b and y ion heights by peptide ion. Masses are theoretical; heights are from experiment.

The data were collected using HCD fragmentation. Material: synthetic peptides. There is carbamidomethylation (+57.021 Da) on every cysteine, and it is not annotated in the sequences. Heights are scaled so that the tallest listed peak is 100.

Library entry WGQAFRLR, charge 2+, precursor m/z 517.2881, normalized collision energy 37
  175.1190 = 100 [y1]
  244.1080 = 20 [b2]
  288.2030 = 33 [y2]
  296.1899 = 3 [y4²⁺]
  331.7085 = 9 [y5²⁺]
  372.1666 = 19 [b3]
  395.7378 = 17 [y6²⁺]
  424.2485 = 50 [y7²⁺]
  443.2037 = 5 [b4]
  444.3041 = 3 [y3]
  590.2722 = 2 [b5]
  591.3726 = 10 [y4]
  662.4097 = 17 [y5]
  746.3733 = 31 [b6]
  790.4683 = 9 [y6]
  847.4897 = 42 [y7]
  859.4573 = 9 [b7]

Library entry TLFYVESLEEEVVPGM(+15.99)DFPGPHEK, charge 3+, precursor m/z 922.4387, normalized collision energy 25
  215.1390 = 58 [b2]
  284.1479 = 1 [y5²⁺]
  362.2074 = 32 [b3]
  510.2671 = 3 [y4]
  525.2708 = 10 [b4]
  614.2768 = 73 [y11²⁺]
  624.3392 = 7 [b5]
  663.8110 = 9 [y12²⁺]
  664.3413 = 20 [y6]
  753.3818 = 5 [b6]
  811.4097 = 8 [y7]
  842.3878 = 4 [y15²⁺]
  906.9091 = 11 [y16²⁺]
  963.4511 = 5 [y17²⁺]
  1006.9671 = 13 [y18²⁺]
  1071.4884 = 26 [y19²⁺]
  1082.5404 = 3 [b9]
  1121.0226 = 25 [y20²⁺]
  1130.4935 = 2 [y10]
  1202.5543 = 21 [y21²⁺]
  1211.5830 = 2 [b10]
  1227.5463 = 100 [y11]
  1276.0885 = 28 [y22²⁺]
  1326.6147 = 13 [y12]
  1340.6256 = 8 [b11]
  1425.6831 = 2 [y13]
  1439.6941 = 4 [b12]

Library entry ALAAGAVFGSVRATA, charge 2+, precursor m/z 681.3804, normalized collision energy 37
  185.1284 = 67 [b2]
  256.1656 = 54 [b3]
  327.2027 = 4 [b4]
  384.2242 = 14 [b5]
  418.2408 = 7 [y4]
  455.2613 = 14 [b6]
  517.3093 = 6 [y5]
  604.3413 = 10 [y6]
  636.8566 = 3 [b14²⁺]
  661.3628 = 60 [y7]
  808.4312 = 100 [y8]
  845.4516 = 4 [b10]
  907.4996 = 61 [y9]
  978.5367 = 16 [y10]
  1035.5582 = 68 [y11]
  1106.5953 = 34 [y12]
  1177.6324 = 28 [y13]

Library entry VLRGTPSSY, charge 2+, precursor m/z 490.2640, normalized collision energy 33
  182.0812 = 100 [y1]
  213.1598 = 3 [b2]
  269.1132 = 47 [y2]
  312.6950 = 7 [b6²⁺]
  369.2609 = 7 [b3]
  426.2823 = 3 [b4]
  453.1980 = 10 [y4]
  527.3300 = 67 [b5]
  711.4148 = 59 [b7]
  767.3682 = 9 [y7]
  798.4468 = 50 [b8]
  880.4523 = 8 [y8]

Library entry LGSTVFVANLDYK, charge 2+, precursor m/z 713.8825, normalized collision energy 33
  147.1128 = 16 [y1]
  171.1128 = 26 [b2]
  258.1448 = 11 [b3]
  310.1761 = 32 [y2]
  359.1925 = 7 [b4]
  425.2031 = 19 [y3]
  458.2609 = 6 [b5]
  538.2871 = 11 [y4]
  605.3293 = 2 [b6]
  652.3301 = 24 [y5]
  723.3672 = 50 [y6]
  822.4356 = 42 [y7]
  969.5040 = 100 [y8]
  1068.5724 = 27 [y9]
  1169.6201 = 6 [y10]
  1256.6521 = 4 [y11]
  1313.6736 = 8 [y12]

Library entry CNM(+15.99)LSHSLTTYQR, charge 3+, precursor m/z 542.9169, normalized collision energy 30
  175.1190 = 44 [y1]
  275.0808 = 15 [b2]
  303.1775 = 12 [y2]
  380.1493 = 17 [b6²⁺]
  422.1162 = 12 [b3]
  423.6653 = 19 [b7²⁺]
  466.2408 = 27 [y3]
  503.2592 = 20 [y8²⁺]
  546.7753 = 24 [y9²⁺]
  567.2885 = 50 [y4]
  603.3173 = 16 [y10²⁺]
  622.2324 = 4 [b5]
  668.3362 = 100 [y5]
  676.8350 = 34 [y11²⁺]
  733.8564 = 16 [y12²⁺]
  781.4203 = 34 [y6]
  868.4523 = 50 [y7]
  1005.5112 = 4 [y8]

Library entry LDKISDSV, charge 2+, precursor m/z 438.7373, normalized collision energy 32
  118.0863 = 100 [y1]
  205.1183 = 69 [y2]
  229.1183 = 24 [b2]
  320.1452 = 5 [y3]
  336.6818 = 4 [b6²⁺]
  357.2133 = 73 [b3]
  380.1978 = 2 [b7²⁺]
  407.1772 = 6 [y4]
  470.2973 = 37 [b4]
  520.2613 = 9 [y5]
  557.3293 = 19 [b5]
  648.3563 = 40 [y6]
  672.3563 = 19 [b6]
  759.3883 = 15 [b7]
  763.3832 = 61 [y7]

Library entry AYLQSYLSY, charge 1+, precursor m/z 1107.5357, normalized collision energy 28
  182.0812 = 4 [y1]
  235.1077 = 100 [b2]
  269.1132 = 23 [y2]
  348.1918 = 97 [b3]
  382.1973 = 16 [y3]
  476.2504 = 52 [b4]
  545.2606 = 64 [y4]
  563.2824 = 84 [b5]
  632.2926 = 18 [y5]
  726.3457 = 74 [b6]
  760.3512 = 15 [y6]
  839.4298 = 40 [b7]
  873.4352 = 7 [y7]
  926.4618 = 18 [b8]

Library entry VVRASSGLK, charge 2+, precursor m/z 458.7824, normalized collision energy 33
  147.1128 = 93 [y1]
  199.1441 = 4 [b2]
  257.1608 = 2 [b5²⁺]
  260.1969 = 11 [y2]
  317.2183 = 6 [y3]
  329.1876 = 3 [b7²⁺]
  355.2452 = 4 [b3]
  385.7296 = 11 [b8²⁺]
  404.2504 = 5 [y4]
  409.2481 = 3 [y8²⁺]
  513.3143 = 2 [b5]
  562.3195 = 6 [y6]
  600.3464 = 5 [b6]
  657.3679 = 100 [b7]
  718.4206 = 8 [y7]
  770.4519 = 64 [b8]
  817.4890 = 4 [y8]

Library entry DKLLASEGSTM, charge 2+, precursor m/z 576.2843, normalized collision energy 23
  150.0583 = 100 [y1]
  244.1292 = 23 [b2]
  251.1060 = 85 [y2]
  338.1380 = 8 [y3]
  357.2133 = 23 [b3]
  395.1595 = 12 [y4]
  407.7189 = 2 [b8²⁺]
  451.2349 = 3 [b9²⁺]
  470.2973 = 92 [b4]
  501.7588 = 7 [b10²⁺]
  524.2021 = 24 [y5]
  541.3344 = 84 [b5]
  611.2341 = 62 [y6]
  628.3665 = 22 [b6]
  682.2712 = 59 [y7]
  757.4091 = 21 [b7]
  795.3553 = 10 [y8]
  814.4305 = 14 [b8]
  901.4625 = 33 [b9]
  908.4393 = 8 [y9]
  1002.5102 = 36 [b10]

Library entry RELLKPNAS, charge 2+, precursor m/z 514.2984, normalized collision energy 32
  106.0499 = 3 [y1]
  177.0870 = 4 [y2]
  286.1510 = 4 [b2]
  291.1299 = 4 [y3]
  369.2371 = 16 [b6²⁺]
  388.1827 = 41 [y4]
  399.2350 = 8 [b3]
  426.2585 = 9 [b7²⁺]
  461.7771 = 21 [b8²⁺]
  512.3191 = 51 [b4]
  516.2776 = 6 [y5]
  640.4141 = 100 [b5]
  851.5098 = 3 [b7]

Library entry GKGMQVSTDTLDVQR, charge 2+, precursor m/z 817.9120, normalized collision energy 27
  175.1190 = 10 [y1]
  186.1237 = 18 [b2]
  243.1452 = 6 [b3]
  303.1775 = 8 [y2]
  374.1856 = 12 [b4]
  402.2459 = 32 [y3]
  502.2442 = 14 [b5]
  517.2729 = 12 [y4]
  601.3126 = 38 [b6]
  630.3569 = 8 [y5]
  688.3447 = 10 [b7]
  731.4046 = 28 [y6]
  789.3923 = 10 [b8]
  846.4316 = 16 [y7]
  904.4193 = 16 [b9]
  947.4792 = 24 [y8]
  1034.5112 = 100 [y9]
  1118.5510 = 4 [b11]
  1133.5797 = 48 [y10]
  1233.5780 = 16 [b12]
  1261.6383 = 26 [y11]
  1332.6464 = 4 [b13]
  1392.6787 = 6 [y12]
  1449.7002 = 24 [y13]

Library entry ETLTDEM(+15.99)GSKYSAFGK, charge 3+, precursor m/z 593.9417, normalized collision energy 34
  147.1128 = 40 [y1]
  204.1343 = 63 [y2]
  231.0975 = 18 [b2]
  351.2027 = 33 [y3]
  400.7187 = 2 [y7²⁺]
  422.2398 = 13 [y4]
  444.2347 = 2 [y8²⁺]
  509.2718 = 22 [y5]
  546.2631 = 31 [y10²⁺]
  610.7844 = 38 [y11²⁺]
  668.2979 = 62 [y12²⁺]
  672.3351 = 30 [y6]
  718.8218 = 100 [y13²⁺]
  775.3638 = 18 [y14²⁺]
  800.4301 = 11 [y7]
  825.8876 = 3 [y15²⁺]
  887.4622 = 9 [y8]
  944.4836 = 40 [y9]
  1091.5190 = 7 [y10]
  1220.5616 = 2 [y11]
  1335.5885 = 2 [y12]

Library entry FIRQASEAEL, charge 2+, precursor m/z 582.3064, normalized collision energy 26
  132.1019 = 20 [y1]
  261.1445 = 8 [y2]
  332.1816 = 5 [y3]
  352.1979 = 2 [b6²⁺]
  416.7192 = 19 [b7²⁺]
  417.2609 = 3 [b3]
  452.2302 = 29 [y8²⁺]
  516.7591 = 24 [b9²⁺]
  545.3195 = 3 [b4]
  616.3566 = 15 [b5]
  703.3886 = 15 [b6]
  832.4312 = 54 [b7]
  903.4683 = 100 [b8]
  1032.5109 = 60 [b9]